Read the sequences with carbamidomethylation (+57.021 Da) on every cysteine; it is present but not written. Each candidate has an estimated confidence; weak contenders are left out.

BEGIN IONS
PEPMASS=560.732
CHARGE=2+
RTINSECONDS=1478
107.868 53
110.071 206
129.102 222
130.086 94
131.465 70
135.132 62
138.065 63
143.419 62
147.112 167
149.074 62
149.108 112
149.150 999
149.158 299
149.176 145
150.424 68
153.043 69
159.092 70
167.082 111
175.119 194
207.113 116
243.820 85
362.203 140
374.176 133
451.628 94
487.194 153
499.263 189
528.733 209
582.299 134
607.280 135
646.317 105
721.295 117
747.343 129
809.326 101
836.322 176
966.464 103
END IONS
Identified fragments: imm H (110.07), y1-H2O+ (129.10), y1-NH3+ (130.09), y1+ (147.11), y3+ (362.20), y6++ (374.18), y4+ (499.26), prec-CH4SO++ (528.73), y5-CH4SO+ (582.30), y6+ (747.34)
Best hit: (-17.03)-QMMTM(+15.99)HNTK 98%
Mods: cyclisation to pyroglutamate on the N-terminus and oxidation on M5 | Chemical formula: C44H73N13O15S3 | Calculated monoisotopic mass: 1119.4511 Da | Explained intensity: 31% | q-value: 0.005 | Organism: Homo sapiens | Order not fixed by the main ion series: Q1-M3, T4-M5, N7-T8

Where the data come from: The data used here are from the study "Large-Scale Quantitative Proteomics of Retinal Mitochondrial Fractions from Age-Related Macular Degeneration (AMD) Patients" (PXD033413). The sample analysed here came from Homo sapiens. Recorded for this sample: material: retinal pigment epithelium, organelle-enriched fraction; clinical group: early AMD (Minnesota Grading System stage 2). Protease used: trypsin. Mass spectrometer used: Orbitrap Fusion Lumos.